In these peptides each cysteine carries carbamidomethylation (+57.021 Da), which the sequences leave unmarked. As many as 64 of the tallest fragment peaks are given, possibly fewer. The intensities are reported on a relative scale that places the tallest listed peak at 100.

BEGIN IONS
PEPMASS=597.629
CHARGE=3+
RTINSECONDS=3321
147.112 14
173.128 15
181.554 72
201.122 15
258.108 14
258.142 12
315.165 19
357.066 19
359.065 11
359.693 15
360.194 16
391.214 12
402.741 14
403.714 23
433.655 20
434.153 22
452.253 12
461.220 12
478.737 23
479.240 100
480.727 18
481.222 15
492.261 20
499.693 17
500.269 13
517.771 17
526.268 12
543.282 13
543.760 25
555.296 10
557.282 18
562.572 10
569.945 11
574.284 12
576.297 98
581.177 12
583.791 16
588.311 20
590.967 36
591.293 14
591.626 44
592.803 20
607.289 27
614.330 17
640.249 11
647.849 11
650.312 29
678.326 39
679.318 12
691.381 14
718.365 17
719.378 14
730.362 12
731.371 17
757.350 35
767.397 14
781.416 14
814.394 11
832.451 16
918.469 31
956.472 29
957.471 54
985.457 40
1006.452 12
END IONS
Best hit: AGEVERDLDKADGM(ox)IR (high)
Modified residues: oxidation on M14 | Theoretical neutral mass: 1789.8629 Da | Matched intensity: 39% | Bond coverage: 6 of 15 | Source protein: Plectin (Plec, Q9QXS1) | Protein's organism: Mus musculus | Residues the ladder does not order: A1-E3, V4-D7, L8-D9, G13-R16
Ion assignments:
b3 258.11
internal DKA 315.17
y7 2+ 403.71
y4 492.26
y9 2+ 517.77
b10 2+ 557.28
precursor-CH4SO 3+ 576.30
b11-H2O 2+ 583.79
precursor-H2O 3+ 591.63
b11 2+ 592.80
y5 607.29
y6-CH4SO 614.33
b12 2+ 650.31
y6 678.33
b7 757.35
y13 2+ 767.40
a9 957.47
b9 985.46

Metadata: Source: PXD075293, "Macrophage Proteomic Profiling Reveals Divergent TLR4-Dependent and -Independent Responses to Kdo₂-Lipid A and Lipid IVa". The sample derives from Mus musculus. Sample details: strain: immortalized bone-marrow-derived macrophages (iBMDM); material: cells; genotype: wild type; treatment: Pam3CSK4 priming then transfected Kdo2-lipid A (double stimulation); time: 6 h priming then 24 h transfection. Proteins were digested with trypsin. For these measurements the instrument was LTQ Orbitrap Elite and fragmentation was done by HCD.